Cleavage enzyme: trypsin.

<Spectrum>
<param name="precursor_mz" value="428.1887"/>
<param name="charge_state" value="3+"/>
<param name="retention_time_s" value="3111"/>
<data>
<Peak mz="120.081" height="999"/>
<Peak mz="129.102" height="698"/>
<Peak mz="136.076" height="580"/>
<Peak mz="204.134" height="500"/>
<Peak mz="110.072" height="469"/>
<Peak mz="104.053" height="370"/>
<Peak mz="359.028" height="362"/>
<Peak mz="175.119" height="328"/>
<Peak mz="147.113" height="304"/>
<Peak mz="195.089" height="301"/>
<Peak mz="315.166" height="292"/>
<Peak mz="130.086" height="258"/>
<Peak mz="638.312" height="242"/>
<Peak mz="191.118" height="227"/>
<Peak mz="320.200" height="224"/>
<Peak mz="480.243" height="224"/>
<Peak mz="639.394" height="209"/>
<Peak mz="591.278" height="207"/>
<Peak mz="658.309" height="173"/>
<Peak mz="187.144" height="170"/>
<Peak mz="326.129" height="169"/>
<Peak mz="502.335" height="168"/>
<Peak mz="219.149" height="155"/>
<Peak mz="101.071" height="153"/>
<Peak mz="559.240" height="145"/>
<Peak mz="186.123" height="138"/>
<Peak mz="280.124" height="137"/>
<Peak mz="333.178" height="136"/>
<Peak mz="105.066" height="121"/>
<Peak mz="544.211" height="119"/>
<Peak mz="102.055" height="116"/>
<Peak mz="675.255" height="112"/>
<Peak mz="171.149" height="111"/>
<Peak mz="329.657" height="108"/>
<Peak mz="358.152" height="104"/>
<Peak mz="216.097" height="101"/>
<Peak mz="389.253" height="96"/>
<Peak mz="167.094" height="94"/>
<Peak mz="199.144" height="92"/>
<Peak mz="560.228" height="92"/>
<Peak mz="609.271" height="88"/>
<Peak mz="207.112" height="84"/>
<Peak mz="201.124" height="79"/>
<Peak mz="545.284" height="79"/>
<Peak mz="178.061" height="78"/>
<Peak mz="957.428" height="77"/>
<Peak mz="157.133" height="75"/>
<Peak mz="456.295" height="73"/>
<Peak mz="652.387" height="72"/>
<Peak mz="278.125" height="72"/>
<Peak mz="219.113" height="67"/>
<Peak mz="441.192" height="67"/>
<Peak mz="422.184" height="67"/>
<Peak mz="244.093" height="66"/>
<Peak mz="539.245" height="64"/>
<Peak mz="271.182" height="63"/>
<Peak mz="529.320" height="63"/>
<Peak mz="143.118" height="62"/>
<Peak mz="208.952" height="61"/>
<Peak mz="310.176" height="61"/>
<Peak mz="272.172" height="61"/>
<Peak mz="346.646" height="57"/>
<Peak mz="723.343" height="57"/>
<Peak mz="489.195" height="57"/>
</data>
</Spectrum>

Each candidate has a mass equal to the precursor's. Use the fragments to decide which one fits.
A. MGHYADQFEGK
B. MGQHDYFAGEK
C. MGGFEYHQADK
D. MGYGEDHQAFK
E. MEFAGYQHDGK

Candidate A. Matched b and y ions stand at 11 for A, 3 for B, 3 for C, 1 for D and 2 for E.

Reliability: 99%
Interpreted peaks: y1 = 147.113 | y2 = 204.134 | y3 = 333.178 | y3++ = 167.094 | y4 = 480.243 | y6 = 723.343 | y8 = 957.428 | b3 = 326.129 | b4 = 489.195 | b5 = 560.228 | b6 = 675.255 | y1-H2O = 129.102 | y1-NH3 = 130.086 | y2-H2O = 186.123 | y3-H2O = 315.166 | y5-NH3 = 591.278 | y9-NH3++ = 539.245 | p-H2O+++ = 422.184 | int. GH = 195.089 | int. DQ-CO = 216.097 | int. DQ = 244.093 | int. GHY = 358.152 | Q immonium = 101.071 | E immonium = 102.055 | M immonium = 104.053 | H immonium = 110.072 | F immonium = 120.081 | Y immonium = 136.076